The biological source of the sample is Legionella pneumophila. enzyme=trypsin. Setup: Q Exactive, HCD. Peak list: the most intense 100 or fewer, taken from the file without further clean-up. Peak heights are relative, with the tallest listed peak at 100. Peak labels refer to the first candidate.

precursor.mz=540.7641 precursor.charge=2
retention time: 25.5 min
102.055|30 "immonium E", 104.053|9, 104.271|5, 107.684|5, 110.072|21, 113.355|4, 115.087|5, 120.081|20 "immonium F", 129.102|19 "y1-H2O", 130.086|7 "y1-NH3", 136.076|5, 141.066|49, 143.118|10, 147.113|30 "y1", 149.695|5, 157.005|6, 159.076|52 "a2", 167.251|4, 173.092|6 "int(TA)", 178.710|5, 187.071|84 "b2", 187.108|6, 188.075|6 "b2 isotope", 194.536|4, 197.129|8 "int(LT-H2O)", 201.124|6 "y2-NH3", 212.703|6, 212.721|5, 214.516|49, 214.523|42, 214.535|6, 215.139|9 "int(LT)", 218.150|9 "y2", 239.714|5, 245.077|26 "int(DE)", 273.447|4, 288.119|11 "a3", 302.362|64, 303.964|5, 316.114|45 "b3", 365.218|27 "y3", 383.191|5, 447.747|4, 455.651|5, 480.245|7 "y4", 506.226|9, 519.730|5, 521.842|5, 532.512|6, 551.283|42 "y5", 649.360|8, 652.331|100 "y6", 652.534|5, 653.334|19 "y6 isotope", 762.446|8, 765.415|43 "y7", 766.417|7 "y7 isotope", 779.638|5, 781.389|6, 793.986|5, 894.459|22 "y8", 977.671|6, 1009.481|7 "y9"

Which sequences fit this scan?
ADELTADFAK
How sure: 99%